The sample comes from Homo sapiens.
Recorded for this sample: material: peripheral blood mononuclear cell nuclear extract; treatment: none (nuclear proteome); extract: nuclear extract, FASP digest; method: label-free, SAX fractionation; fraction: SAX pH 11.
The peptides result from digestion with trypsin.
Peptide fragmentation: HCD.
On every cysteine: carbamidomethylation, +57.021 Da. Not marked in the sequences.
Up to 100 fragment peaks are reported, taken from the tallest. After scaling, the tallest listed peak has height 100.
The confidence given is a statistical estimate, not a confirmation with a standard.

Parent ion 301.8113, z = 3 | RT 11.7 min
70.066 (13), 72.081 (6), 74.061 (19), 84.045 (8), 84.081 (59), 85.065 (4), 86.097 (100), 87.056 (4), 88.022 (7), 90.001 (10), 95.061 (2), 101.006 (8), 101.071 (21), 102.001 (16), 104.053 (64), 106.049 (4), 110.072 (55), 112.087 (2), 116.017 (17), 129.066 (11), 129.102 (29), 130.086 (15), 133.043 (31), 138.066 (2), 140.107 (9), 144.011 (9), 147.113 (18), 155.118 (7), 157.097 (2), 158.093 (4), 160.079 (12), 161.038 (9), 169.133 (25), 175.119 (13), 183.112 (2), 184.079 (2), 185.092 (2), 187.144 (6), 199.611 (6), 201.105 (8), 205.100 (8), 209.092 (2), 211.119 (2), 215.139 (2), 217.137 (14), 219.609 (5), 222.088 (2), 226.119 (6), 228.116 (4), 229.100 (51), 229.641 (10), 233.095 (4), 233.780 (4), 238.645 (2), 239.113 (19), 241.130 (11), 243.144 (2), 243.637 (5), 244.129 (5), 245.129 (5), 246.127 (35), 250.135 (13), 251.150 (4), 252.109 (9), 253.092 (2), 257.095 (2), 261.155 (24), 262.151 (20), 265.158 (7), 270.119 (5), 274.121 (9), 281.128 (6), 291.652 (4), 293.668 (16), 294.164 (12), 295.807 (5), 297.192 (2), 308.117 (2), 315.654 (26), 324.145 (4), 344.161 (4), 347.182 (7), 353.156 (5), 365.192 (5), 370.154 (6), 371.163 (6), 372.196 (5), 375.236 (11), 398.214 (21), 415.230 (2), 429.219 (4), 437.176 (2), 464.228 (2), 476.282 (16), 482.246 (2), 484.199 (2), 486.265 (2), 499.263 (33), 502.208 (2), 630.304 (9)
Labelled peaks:
  147.11 y1+ +K
  74.06 y1++
  261.16 y2+ +N
  398.21 y3+ +H
  199.61 y3++
  499.26 y4+ +T
  250.14 y4++
  630.30 y5+ +M
  315.65 y5++
  372.20 y6++ +L
  274.12 b2+ +CL
  129.10 y1-H2O+
  130.09 y1-NH3+
  243.14 y2-H2O+
  244.13 y2-NH3+
  241.13 y4-H2O++
  370.15 b6-H2O++
  133.04 a1+
  246.13 a2+
  295.81 p-H2O+++
  205.10 MT-CO internal
  211.12 TH-CO internal
  217.14 LM-CO internal
  233.10 MT internal
  239.11 TH internal
  245.13 LM internal
  252.11 HN internal
  353.16 THN internal
  484.20 MTHN internal
  84.08 Imm-K-NH3
  86.10 Imm-L/I
  87.06 Imm-N
  104.05 Imm-M
  110.07 Imm-H
Possible sequences:
#1 CLMTHNK (confidence 0.99)
Mods: only the fixed ones; Formula: C36H62N12O11S2; From protein: Lymphocyte antigen 6 complex locus protein G6f (LY6G6F, Q5SQ64); Organism: Homo sapiens; Precursor neutral mass: 902.412 Da; Order not shown by the fragments: none